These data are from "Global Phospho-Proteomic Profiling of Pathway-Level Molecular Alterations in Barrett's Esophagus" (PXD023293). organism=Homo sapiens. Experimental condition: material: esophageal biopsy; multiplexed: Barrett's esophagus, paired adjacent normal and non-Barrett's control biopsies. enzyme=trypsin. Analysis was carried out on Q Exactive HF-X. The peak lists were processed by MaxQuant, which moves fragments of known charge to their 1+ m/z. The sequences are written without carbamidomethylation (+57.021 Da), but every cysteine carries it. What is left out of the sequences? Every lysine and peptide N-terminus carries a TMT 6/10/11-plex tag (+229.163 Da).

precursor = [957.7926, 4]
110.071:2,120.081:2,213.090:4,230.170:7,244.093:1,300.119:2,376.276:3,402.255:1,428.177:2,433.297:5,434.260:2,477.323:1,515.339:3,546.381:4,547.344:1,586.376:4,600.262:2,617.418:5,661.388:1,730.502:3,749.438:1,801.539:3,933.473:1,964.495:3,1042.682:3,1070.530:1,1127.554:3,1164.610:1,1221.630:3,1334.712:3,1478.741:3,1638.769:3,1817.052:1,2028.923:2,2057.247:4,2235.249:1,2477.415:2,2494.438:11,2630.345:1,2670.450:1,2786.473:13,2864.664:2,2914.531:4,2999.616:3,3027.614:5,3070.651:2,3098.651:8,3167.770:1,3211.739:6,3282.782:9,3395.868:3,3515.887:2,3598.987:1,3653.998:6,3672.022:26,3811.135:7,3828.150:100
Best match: GFLNSSELSGLPAGPDREGSLKDQLALAIGK [firm, 99%]
Mods: only the fixed ones
Calculated mass: 3827.1401 Da
Intensity explained: 74%
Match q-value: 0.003
Protein: Elongation factor Ts, mitochondrial (TSFM, P43897)
Location: 162-192
Stretches of unproven order: G1-F2, S5-E7, L8-S9, P12-D16, R17-D23
Fragment ions:
110.071:2 (none),120.081:2 (immonium F),213.090:4 (none),230.170:7 (whole tag),244.093:1 (none),300.119:2 (none),376.276:3 (y1),402.255:1 (none),428.177:2 (none),433.297:5 (y2),434.260:2 (b2),477.323:1 (none),515.339:3 (none),546.381:4 (y3),547.344:1 (b3),586.376:4 (LKD internal),600.262:2 (none),617.418:5 (y4),661.388:1 (b4),730.502:3 (y5),749.438:1 (none),801.539:3 (y6),933.473:1 (none),964.495:3 (b7),1042.682:3 (y8),1070.530:1 (none),1127.554:3 (none),1164.610:1 (b9),1221.630:3 (b10),1334.712:3 (b11),1478.741:3 (none),1638.769:3 (none),1817.052:1 (none),2028.923:2 (none),2057.247:4 (y15),2235.249:1 (none),2477.415:2 (y20-NH3),2494.438:11 (y20),2630.345:1 (none),2670.450:1 (none),2786.473:13 (b23),2864.664:2 (y24),2914.531:4 (b24),2999.616:3 (a25),3027.614:5 (b25),3070.651:2 (a26),3098.651:8 (b26),3167.770:1 (y27),3211.739:6 (b27),3282.782:9 (b28),3395.868:3 (b29),3515.887:2 (none),3598.987:1 (none),3653.998:6 (none),3672.022:26 (none),3811.135:7 (none),3828.150:100 (parent)